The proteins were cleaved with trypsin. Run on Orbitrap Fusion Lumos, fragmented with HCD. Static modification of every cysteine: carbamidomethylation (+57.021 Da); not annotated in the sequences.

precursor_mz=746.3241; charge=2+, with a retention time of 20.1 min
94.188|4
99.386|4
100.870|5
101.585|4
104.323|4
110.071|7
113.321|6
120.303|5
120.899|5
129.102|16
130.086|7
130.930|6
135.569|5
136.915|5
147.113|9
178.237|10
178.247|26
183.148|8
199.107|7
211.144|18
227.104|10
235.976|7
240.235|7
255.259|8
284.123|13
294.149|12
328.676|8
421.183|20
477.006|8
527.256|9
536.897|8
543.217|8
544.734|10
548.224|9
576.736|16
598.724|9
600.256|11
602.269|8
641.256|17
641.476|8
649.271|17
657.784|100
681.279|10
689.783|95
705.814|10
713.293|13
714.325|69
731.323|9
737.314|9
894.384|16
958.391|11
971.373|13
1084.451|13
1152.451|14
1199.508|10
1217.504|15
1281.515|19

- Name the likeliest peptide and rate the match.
  * IPEGHYEEENM(ox)K - firm, 99%

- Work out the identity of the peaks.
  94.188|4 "none"
99.386|4 "none"
100.870|5 "none"
101.585|4 "none"
104.323|4 "none"
110.071|7 "imm H"
113.321|6 "none"
120.303|5 "none"
120.899|5 "none"
129.102|16 "y1-18"
130.086|7 "y1-17"
130.930|6 "none"
135.569|5 "none"
136.915|5 "none"
147.113|9 "y1"
178.237|10 "none"
178.247|26 "none"
183.148|8 "a2"
199.107|7 "none"
211.144|18 "b2"
227.104|10 "none"
235.976|7 "none"
240.235|7 "none"
255.259|8 "none"
284.123|13 "PEG internal"
294.149|12 "y2"
328.676|8 "none"
421.183|20 "PEGH internal"
477.006|8 "none"
527.256|9 "none"
536.897|8 "none"
543.217|8 "none"
544.734|10 "y9-64^2"
548.224|9 "y8^2"
576.736|16 "y9^2"
598.724|9 "none"
600.256|11 "none"
602.269|8 "none"
641.256|17 "y10^2"
641.476|8 "none"
649.271|17 "none"
657.784|100 "y11-64^2"
681.279|10 "none"
689.783|95 "y11^2"
705.814|10 "none"
713.293|13 "PEGHYE internal"
714.325|69 "prec-64^2"
731.323|9 "y6-64"
737.314|9 "prec-18^2"
894.384|16 "y7-64"
958.391|11 "y7"
971.373|13 "none"
1084.451|13 "b9"
1152.451|14 "y9"
1199.508|10 "none"
1217.504|15 "y10-64"
1281.515|19 "y10"

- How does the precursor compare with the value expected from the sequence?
  Referenced to the computed m/z of 746.3247, the error is -0.7 ppm.

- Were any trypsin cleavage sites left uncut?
  No missed cleavages.

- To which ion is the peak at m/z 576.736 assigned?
  That's y9^2 at m/z 576.736, in other words the last 9 residues (GHYEEENMK), charge 2+.